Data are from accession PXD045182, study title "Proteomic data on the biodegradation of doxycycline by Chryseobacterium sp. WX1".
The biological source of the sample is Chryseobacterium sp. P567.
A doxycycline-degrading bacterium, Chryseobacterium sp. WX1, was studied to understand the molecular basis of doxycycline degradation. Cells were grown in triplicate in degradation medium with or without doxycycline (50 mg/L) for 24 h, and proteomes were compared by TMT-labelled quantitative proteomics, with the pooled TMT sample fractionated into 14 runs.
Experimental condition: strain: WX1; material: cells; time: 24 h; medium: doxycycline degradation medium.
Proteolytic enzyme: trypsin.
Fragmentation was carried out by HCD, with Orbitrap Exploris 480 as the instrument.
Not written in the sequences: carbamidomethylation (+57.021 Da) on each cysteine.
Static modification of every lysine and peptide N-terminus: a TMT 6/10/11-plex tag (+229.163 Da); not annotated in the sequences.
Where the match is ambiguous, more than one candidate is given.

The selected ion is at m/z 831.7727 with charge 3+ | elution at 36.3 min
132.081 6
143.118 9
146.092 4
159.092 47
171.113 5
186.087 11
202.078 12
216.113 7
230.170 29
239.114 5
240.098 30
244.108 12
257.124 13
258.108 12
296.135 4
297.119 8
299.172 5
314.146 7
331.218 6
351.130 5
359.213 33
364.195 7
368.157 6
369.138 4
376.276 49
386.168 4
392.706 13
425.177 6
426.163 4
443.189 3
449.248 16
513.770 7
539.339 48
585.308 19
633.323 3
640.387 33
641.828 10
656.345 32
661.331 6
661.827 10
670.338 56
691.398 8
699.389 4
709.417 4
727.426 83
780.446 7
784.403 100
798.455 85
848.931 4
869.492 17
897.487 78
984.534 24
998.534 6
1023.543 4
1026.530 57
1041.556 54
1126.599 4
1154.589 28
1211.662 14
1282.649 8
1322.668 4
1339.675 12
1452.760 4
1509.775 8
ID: EPE[Methyl]GAGIEQQGLGWASTYK
Conf.: outside chance
Labelled peaks:
internal-GI-28	143.118
imm. W	159.092
internal-GI	171.113
internal-QG	186.087
internal-GW-28	216.113
intact tag	230.170
internal-EQ-18	240.098
internal-GW	244.108
internal-QQ	257.124
internal-EQ	258.108
internal-QGL	299.172
internal-QQG	314.146
a1	331.218
b1	359.213
internal-EQQ-18	368.157
y1	376.276
internal-EQQ	386.168
internal-EQQG	443.189
y2	539.339
y3	640.387
b4	656.345
y4	727.426
y5-18	780.446
b6	784.403
y5	798.455
a7	869.492
b7	897.487
y6	984.534
a8	998.534
y7-18	1023.543
b8	1026.530
y7	1041.556
a9	1126.599
b9	1154.589
y9	1211.662
b10	1282.649
b11	1339.675
b12	1452.760
b13	1509.775